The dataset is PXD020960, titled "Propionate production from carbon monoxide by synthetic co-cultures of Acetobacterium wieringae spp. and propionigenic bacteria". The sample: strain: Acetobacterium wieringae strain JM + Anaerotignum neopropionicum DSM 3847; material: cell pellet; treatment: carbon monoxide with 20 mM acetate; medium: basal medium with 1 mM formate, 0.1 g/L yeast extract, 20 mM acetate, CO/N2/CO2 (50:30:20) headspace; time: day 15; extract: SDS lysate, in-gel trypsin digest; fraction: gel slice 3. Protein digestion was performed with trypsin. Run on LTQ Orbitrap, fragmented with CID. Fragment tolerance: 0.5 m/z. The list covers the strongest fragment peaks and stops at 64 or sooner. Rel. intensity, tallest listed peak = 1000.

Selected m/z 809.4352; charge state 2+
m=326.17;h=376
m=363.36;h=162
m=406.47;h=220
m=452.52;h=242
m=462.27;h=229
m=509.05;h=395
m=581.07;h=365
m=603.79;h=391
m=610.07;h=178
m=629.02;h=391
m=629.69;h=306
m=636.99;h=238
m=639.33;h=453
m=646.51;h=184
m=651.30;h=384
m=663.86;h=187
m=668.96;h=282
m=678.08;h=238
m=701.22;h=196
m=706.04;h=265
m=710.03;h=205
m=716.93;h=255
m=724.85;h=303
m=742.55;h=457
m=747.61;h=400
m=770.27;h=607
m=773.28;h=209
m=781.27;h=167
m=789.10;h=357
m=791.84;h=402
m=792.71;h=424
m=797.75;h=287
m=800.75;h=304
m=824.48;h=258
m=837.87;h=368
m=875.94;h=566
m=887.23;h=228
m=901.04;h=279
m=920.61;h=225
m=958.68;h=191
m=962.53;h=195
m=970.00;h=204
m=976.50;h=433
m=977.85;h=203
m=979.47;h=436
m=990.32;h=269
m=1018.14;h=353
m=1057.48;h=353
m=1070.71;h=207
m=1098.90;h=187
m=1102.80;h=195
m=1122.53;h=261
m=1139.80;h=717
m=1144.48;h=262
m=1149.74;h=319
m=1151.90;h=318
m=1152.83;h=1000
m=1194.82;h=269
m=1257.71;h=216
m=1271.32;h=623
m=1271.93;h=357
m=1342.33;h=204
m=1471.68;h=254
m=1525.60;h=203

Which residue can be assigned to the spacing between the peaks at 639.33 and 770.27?
The two peaks differ by 130.94; this matches methionine (M), residue mass 131.04.

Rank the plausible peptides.
NIVAAGIMTDATLAEK
How sure: confident, 99%

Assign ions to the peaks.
[(747.61, "y7"), (979.47, "y9"), (1149.74, "y11"), (646.51, "y13(2+)"), (639.33, "b7"), (770.27, "b8"), (1057.48, "b11"), (1471.68, "b15"), (800.75, "parent-18(2+)")]

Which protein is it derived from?
ABC transporter substrate-binding protein (LNN31_04870, A0ABY6HJM0, Acetobacterium wieringae), residues 269 to 284; the same sequence is also encoded elsewhere (other genes: 1).